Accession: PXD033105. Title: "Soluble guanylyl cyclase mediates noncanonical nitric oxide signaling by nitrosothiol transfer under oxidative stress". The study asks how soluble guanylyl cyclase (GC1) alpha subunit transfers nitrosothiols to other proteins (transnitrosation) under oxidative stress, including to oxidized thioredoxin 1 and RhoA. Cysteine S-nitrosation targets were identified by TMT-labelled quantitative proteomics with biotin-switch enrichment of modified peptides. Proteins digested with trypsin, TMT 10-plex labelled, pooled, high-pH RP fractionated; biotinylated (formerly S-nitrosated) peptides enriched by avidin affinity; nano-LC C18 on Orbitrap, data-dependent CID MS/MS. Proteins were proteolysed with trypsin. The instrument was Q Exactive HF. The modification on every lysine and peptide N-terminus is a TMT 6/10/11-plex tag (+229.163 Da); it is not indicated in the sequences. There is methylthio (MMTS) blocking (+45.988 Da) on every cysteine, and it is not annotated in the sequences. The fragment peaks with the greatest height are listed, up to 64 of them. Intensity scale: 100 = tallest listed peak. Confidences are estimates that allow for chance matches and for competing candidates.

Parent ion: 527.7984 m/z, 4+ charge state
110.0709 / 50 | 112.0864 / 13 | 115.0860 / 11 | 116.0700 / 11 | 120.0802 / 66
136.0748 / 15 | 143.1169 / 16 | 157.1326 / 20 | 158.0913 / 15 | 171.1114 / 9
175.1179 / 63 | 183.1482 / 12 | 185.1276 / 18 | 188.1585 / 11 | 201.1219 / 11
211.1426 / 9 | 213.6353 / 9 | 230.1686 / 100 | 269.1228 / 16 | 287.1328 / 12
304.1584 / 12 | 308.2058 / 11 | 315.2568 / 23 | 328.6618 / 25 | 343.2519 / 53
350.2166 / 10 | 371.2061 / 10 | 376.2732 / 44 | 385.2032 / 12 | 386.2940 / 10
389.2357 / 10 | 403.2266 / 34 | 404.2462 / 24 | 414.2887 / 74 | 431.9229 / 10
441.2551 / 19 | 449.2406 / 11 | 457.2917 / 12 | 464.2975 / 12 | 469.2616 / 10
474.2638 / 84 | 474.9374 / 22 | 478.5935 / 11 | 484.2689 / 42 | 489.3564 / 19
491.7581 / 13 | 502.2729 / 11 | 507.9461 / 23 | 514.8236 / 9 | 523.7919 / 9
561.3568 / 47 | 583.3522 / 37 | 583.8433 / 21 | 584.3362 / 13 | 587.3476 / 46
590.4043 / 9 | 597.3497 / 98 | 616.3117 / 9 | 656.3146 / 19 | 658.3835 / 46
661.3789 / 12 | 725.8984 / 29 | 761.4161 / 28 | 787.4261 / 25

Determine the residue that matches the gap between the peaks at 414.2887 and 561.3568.
A difference of 147.0681 is observed; it matches phenylalanine (F), residue mass 147.0684.

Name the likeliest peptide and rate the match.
{"IAFPLREHQEALAVER": 0.99}

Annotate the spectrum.
whole tag: 230.1686
b(8)^2: 597.3497
y(4): 474.2638
b(2): 414.2887
imm. F: 120.0802
y(1): 175.1179
b(1): 343.2519
imm. H: 110.0709
b(3): 561.3568
y(6): 658.3835
y(5): 587.3476
b(10)^3: 484.2689
y(3): 403.2266
b(10)^2: 725.8984
b(11)^2: 761.4161
y(7): 787.4261
b(11)^3: 507.9461
a(1): 315.2568
int AL-CO: 157.1326
b(9)^3: 441.2551
int AL: 185.1276
int AV-CO: 143.1169
y(1)-NH3: 158.0913
imm. R-NH3: 112.0864
y(2)-NH3: 287.1328
y(2): 304.1584
b(6)^2: 464.2975
b(9)^2: 661.3789
int EALA: 385.2032
int PL-CO: 183.1482
y(8)-H2O^2: 449.2406
a(2): 386.2940
int AV: 171.1114
int PL: 211.1426

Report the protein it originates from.
Lon protease homolog, mitochondrial (Lonp1, Q924S5, Rattus norvegicus), residues 935 to 950.

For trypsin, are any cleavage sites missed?
Missed cleavages: 1; C-terminal to R6.